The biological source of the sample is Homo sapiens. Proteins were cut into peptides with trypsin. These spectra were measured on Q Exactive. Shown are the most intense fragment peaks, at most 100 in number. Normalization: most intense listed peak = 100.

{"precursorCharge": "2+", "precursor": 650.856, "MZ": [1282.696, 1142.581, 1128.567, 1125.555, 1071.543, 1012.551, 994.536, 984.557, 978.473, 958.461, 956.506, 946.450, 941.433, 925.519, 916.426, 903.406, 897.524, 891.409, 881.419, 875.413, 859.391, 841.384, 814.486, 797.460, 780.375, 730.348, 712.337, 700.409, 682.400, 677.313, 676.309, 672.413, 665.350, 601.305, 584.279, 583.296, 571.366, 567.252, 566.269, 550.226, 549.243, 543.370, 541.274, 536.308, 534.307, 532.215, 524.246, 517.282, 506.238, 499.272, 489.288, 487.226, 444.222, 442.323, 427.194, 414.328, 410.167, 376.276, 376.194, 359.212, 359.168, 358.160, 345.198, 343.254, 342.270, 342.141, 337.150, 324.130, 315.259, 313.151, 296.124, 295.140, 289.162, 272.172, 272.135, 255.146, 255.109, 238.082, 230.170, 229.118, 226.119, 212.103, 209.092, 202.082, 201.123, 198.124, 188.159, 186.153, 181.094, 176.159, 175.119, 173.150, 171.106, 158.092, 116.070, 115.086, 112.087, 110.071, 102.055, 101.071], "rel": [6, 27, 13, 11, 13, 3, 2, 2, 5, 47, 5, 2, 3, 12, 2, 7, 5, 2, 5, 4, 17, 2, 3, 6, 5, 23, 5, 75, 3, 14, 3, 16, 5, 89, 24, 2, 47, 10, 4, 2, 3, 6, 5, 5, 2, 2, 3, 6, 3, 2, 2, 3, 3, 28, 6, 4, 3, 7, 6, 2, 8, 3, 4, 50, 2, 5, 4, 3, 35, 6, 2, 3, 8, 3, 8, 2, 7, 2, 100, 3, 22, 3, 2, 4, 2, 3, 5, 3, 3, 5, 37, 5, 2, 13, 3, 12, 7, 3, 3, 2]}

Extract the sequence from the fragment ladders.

The neutral mass is 1299.697 Da for the 2+ precursor at m/z 650.856.

Reading from the C-terminal end, the y series starts at water plus a proton (19.018):
y1 175.119: +156.101 = R
y2 289.162: +114.043 = N
y3 376.194: +87.032 = S
y5 601.305: +225.111 = a gap that fits P + Q (order open)
y6 730.348: +129.043 = E
y7 859.391: +129.043 = E
y8 958.461: +99.070 = V
Subtract the last y ion from the whole peptide (MH+): 342.24 = L/I with the terminal +229.16

b ladder as read from the N-terminus, with a proton (1.007) as the base:
b1 343.254: +342.247 = L/I with the terminal +229.16
b2 442.323: +99.069 = V
b3 571.366: +129.043 = E
b4 700.409: +129.043 = E
b5 797.460: +97.051 = P
b6 925.519: +128.059 = Q
b7 1012.551: +87.032 = S
Step from the last b ion to MH+ less water: 270.14 = a gap that fits N + R (order open)

Spectrum assigned to [TMT6plex]-IVEEPQSNR (calc. 1299.699 Da). These steps cannot tell L from I.

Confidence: very strong, 99%
Peak assignments: 175.119 -> y1 +R, 289.162 -> y2 +N, 376.194 -> y3 +S, 601.305 -> y5 +PQ, 730.348 -> y6 +E, 859.391 -> y7 +E, 958.461 -> y8 +V, 343.254 -> b1 +[TMT6plex]-I, 442.323 -> b2 +V, 571.366 -> b3 +E, 700.409 -> b4 +E, 797.460 -> b5 +P, 925.519 -> b6 +Q, 1012.551 -> b7 +S, 158.092 -> y1-NH3, 272.135 -> y2-NH3, 359.168 -> y3-NH3, 487.226 -> y4-NH3, 583.296 -> y5-H2O, 584.279 -> y5-NH3, 712.337 -> y6-H2O, 841.384 -> y7-H2O, 941.433 -> y8-NH3, 682.400 -> b4-H2O, 994.536 -> b7-H2O, 315.259 -> a1, 414.328 -> a2, 543.370 -> a3, 672.413 -> a4, 897.524 -> a6, 984.557 -> a7, 198.124 -> int(PQ-CO), 201.123 -> int(VE-CO), 202.082 -> int(SN), 226.119 -> int(PQ), 229.118 -> int(VE), 295.140 -> int(PQS-H2O), 313.151 -> int(PQS), 358.160 -> int(VEE), 427.194 -> int(PQSN), 101.071 -> imm. Q, 102.055 -> imm. E, 112.087 -> imm. R-NH3, 230.170 -> cleaved tag